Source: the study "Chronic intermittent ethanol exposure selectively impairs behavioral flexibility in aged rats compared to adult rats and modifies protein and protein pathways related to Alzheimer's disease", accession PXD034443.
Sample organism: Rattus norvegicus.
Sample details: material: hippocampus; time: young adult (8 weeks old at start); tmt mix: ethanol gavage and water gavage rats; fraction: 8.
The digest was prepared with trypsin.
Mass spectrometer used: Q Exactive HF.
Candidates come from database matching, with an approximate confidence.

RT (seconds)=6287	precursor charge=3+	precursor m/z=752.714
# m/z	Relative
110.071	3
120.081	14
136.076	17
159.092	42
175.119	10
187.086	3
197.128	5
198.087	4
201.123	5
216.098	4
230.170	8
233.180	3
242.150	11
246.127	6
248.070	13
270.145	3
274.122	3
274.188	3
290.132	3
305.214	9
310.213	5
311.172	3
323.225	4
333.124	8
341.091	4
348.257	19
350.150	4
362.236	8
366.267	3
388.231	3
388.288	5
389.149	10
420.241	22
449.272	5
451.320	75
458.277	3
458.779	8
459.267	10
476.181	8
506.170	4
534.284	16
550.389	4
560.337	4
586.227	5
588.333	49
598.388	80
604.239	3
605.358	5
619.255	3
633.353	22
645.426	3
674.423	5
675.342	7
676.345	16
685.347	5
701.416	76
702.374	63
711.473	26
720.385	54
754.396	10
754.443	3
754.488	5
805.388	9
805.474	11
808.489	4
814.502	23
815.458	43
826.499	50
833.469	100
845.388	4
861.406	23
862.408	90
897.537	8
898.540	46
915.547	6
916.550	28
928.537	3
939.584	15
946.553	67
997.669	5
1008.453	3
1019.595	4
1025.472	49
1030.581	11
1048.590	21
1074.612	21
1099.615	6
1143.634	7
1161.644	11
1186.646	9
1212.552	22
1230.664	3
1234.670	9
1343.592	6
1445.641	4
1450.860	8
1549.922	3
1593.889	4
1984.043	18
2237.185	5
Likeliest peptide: (tmtpro)-GPELLTM(ox)WFGESEANVR (0.99)
Formula: C94[13C]7H155N23[15N]2O31S
Theoretical neutral mass: 2255.1217 Da
Species: Rattus norvegicus
Marked peaks: 120.081 (immonium F) | 159.092 (immonium W) | 175.119 (y1) | 274.188 (y2) | 305.214 (whole tag) | 362.236 (b1) | 388.231 (y3) | 459.267 (y4) | 560.337 (a3) | 588.333 (b3) | 675.342 (y6) | 701.416 (b4) | 814.502 (b5) | 861.406 (y8) | 897.537 (b6-H2O) | 915.547 (b6)